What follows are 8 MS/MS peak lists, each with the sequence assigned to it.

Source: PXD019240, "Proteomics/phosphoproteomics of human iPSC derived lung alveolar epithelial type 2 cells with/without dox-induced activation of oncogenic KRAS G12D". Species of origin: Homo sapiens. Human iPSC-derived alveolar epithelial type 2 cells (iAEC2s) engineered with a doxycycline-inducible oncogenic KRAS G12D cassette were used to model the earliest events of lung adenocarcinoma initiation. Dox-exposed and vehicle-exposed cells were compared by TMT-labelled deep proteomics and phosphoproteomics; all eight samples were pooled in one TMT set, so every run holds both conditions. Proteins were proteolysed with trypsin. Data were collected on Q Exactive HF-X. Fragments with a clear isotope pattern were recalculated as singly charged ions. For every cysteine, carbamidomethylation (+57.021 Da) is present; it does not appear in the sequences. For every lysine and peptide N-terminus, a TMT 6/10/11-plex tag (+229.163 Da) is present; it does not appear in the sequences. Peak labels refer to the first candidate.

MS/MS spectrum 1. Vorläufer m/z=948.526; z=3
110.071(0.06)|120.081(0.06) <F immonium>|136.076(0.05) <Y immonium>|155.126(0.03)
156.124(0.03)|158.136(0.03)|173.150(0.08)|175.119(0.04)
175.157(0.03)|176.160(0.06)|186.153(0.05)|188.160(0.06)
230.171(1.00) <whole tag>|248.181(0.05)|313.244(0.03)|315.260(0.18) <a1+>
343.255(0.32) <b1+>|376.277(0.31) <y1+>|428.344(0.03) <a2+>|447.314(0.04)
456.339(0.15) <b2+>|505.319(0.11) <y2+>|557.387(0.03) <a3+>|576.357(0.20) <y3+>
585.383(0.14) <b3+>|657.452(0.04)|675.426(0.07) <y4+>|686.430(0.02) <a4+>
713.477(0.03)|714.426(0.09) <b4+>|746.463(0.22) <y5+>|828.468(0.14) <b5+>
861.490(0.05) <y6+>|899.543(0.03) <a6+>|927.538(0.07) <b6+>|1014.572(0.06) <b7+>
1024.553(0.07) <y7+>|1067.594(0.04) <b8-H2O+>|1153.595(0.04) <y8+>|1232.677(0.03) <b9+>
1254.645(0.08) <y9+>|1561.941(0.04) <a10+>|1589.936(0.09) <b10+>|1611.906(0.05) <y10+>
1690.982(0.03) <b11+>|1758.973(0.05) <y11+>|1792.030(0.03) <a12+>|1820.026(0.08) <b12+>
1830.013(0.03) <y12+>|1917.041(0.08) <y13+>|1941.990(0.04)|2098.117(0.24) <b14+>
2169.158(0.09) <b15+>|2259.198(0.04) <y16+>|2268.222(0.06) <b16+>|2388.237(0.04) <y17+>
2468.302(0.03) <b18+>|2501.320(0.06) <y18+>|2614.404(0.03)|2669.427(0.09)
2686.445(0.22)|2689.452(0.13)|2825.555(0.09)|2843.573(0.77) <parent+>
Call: LLEENVSAFKTEYDAVAEK (confidence 99%)
Mods: only the fixed ones | Molecular formula: C120[13C]12H210N25[15N]3O40 | Protein's organism: Homo sapiens

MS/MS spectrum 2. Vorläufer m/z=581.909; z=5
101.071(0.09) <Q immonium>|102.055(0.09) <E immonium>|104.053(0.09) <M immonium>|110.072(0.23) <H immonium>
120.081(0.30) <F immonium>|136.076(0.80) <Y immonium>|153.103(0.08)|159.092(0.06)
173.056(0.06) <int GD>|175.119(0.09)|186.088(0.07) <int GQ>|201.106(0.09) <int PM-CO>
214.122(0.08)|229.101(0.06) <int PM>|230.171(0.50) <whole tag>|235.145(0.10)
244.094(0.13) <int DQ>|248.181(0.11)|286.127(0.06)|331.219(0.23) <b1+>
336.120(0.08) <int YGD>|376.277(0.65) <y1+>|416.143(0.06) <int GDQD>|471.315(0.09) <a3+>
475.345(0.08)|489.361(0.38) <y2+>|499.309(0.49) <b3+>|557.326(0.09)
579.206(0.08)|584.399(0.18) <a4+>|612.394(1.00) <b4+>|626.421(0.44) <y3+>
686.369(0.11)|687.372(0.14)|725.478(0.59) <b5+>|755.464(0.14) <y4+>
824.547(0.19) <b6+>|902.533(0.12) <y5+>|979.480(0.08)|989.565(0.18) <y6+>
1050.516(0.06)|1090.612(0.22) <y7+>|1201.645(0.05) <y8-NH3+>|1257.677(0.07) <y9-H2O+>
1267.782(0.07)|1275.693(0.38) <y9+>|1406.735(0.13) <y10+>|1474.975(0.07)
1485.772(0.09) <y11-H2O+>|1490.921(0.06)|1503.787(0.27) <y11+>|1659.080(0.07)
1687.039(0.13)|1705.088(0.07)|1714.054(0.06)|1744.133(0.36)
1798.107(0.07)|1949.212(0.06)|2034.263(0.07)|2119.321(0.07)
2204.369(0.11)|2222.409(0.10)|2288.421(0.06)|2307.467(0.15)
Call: TPALIVYGDQDPMGQTSFEHLK (confidence 99%)
Mods: only the fixed ones | Molecular formula: C125[13C]8H207N29[15N]2O39S | Protein's organism: Homo sapiens

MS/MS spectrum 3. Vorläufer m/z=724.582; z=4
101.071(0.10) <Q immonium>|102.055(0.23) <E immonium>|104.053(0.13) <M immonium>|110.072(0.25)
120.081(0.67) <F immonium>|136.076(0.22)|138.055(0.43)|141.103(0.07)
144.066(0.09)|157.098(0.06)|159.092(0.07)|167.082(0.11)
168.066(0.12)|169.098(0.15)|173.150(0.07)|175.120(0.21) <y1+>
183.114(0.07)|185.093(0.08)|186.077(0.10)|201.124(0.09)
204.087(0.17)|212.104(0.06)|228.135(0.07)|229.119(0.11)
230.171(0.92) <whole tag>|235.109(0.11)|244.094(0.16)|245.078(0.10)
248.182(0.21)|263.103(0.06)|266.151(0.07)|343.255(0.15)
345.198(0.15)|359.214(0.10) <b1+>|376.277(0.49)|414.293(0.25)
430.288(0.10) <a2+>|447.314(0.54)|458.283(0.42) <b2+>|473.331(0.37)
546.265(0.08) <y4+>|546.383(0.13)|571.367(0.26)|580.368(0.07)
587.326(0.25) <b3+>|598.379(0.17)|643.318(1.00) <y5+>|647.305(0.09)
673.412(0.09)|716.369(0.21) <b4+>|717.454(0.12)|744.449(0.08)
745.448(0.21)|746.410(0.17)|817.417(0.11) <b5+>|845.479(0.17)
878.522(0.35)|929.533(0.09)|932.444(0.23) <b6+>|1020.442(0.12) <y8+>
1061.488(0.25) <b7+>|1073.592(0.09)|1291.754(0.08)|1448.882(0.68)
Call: EVEETDEMDQVELVDFDPNQER (confidence 99%)
Mods: only the fixed ones | Molecular formula: C118[13C]4H188N29[15N]O49S | Protein's organism: Homo sapiens

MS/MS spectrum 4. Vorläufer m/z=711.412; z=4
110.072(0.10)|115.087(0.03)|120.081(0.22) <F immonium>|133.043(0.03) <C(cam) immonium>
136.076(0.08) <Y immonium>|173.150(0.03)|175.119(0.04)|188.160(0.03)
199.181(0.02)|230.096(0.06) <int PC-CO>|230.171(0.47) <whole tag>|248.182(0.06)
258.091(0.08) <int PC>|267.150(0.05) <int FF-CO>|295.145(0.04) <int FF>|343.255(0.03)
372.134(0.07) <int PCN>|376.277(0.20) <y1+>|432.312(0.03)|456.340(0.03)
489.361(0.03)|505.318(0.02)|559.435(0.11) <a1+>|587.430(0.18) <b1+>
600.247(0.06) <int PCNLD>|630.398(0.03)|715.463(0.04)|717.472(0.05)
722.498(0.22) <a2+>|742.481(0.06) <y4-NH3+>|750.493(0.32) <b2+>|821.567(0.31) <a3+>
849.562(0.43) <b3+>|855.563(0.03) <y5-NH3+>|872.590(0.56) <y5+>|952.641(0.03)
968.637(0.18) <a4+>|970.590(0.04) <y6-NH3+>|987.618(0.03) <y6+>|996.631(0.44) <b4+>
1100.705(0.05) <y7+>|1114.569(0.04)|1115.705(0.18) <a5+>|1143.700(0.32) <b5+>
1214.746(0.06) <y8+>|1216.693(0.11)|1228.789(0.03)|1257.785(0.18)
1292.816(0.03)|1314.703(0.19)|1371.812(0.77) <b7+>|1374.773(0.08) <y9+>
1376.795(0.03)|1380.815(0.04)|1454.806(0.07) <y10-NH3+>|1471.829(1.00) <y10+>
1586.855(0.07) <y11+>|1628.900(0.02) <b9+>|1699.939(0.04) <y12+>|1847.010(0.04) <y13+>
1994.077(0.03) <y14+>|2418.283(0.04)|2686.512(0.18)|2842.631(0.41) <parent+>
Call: KYVFFLDPCNLDLINRK (confidence 99%)
Mods: only the fixed ones | Molecular formula: C124[13C]12H215N28[15N]3O32S | Protein's organism: Homo sapiens

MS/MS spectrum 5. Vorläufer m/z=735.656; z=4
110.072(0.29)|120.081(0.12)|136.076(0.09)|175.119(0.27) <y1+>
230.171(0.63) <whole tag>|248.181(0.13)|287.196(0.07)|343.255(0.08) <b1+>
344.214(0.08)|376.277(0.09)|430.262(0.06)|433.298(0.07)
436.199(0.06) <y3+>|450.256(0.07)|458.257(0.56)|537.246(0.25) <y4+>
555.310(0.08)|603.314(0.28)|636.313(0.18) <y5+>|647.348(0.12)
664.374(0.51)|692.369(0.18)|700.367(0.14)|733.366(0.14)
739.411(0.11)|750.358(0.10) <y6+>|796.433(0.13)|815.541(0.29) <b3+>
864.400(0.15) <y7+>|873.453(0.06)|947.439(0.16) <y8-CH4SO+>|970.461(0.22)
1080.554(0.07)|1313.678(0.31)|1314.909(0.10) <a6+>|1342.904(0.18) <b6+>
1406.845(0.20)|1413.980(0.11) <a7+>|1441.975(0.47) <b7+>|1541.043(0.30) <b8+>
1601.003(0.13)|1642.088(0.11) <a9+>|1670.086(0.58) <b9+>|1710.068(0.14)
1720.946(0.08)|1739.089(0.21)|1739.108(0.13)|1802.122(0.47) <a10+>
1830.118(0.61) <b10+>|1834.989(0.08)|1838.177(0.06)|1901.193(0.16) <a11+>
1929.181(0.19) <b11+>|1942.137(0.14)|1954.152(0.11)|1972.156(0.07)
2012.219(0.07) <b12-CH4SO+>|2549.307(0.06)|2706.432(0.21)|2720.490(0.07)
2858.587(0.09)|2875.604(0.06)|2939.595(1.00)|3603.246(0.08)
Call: LKDGKLVVECVM(ox)NNVTCTR (confidence 99%)
Mods: oxidation on M12 | Molecular formula: C116[13C]12H222N31[15N]3O37S3 | Protein's organism: Homo sapiens

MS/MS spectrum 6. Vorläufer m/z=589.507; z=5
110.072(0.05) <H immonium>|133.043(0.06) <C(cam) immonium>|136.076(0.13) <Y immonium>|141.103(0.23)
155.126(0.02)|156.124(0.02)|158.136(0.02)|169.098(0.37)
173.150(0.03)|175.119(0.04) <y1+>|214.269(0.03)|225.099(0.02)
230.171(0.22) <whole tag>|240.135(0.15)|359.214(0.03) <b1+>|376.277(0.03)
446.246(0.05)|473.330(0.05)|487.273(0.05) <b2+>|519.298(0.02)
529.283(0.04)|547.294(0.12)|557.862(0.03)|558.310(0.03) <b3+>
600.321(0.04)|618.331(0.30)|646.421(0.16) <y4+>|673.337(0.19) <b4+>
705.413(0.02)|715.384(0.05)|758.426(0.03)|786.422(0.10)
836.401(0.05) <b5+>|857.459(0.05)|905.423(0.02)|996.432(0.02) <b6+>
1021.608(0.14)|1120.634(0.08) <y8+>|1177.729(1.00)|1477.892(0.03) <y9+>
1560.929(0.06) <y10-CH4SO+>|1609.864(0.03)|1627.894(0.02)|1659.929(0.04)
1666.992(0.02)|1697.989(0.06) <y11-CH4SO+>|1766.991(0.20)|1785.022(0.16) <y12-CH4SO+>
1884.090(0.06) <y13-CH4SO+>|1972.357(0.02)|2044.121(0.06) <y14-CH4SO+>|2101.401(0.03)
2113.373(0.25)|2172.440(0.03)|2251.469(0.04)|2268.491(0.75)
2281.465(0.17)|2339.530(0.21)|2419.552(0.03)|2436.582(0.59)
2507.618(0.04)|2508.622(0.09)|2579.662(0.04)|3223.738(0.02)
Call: EQADYCVSHM(ox)KPYVDGKGR (confidence 90%)
Mods: oxidation on M10 | Molecular formula: C119[13C]12H206N31[15N]3O38S2 | Protein's organism: Homo sapiens

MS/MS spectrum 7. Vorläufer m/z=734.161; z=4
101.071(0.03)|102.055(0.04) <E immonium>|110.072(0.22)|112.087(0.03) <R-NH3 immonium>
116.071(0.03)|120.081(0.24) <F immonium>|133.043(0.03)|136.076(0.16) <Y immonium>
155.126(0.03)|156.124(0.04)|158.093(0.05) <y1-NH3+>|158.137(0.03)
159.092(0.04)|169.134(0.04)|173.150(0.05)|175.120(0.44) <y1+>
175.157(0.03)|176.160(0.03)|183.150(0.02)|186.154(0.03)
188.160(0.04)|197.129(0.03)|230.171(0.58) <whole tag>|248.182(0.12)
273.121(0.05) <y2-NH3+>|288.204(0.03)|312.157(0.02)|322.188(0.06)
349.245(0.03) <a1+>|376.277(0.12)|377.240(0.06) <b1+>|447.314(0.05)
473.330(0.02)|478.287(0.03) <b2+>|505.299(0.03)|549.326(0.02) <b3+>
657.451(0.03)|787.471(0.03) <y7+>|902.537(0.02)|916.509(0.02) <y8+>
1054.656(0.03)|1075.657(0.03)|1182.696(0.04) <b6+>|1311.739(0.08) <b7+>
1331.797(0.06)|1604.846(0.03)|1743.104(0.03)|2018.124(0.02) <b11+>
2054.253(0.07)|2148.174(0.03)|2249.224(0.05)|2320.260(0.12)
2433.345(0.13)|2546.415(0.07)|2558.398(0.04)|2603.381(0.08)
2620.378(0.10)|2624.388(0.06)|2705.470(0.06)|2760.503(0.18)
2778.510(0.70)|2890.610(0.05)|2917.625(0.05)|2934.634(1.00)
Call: FTAFKEEYEGKETALLVDR (confidence 90%)
Mods: only the fixed ones | Molecular formula: C126[13C]12H216N27[15N]3O39 | Protein's organism: Homo sapiens

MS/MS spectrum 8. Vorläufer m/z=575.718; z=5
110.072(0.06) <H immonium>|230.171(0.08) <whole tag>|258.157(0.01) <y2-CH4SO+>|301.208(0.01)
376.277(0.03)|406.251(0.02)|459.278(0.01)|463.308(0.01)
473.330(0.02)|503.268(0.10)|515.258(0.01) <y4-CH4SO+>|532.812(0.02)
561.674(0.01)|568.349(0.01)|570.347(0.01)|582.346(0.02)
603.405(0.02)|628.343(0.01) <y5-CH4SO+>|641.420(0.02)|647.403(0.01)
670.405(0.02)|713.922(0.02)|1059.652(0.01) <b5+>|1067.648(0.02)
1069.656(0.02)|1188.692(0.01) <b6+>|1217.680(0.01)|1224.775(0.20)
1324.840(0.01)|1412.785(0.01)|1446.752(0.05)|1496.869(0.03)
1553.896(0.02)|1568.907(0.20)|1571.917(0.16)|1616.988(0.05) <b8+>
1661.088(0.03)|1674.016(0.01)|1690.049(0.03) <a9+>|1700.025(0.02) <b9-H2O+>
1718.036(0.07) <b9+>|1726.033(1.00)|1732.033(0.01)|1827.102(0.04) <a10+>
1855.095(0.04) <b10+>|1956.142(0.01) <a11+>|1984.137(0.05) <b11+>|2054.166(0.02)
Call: KTLEEEAKTHEAQIQEM(ox)R (confidence 90%)
Mods: oxidation on M17 | Molecular formula: C114[13C]12H211N30[15N]3O40S | Protein's organism: Homo sapiens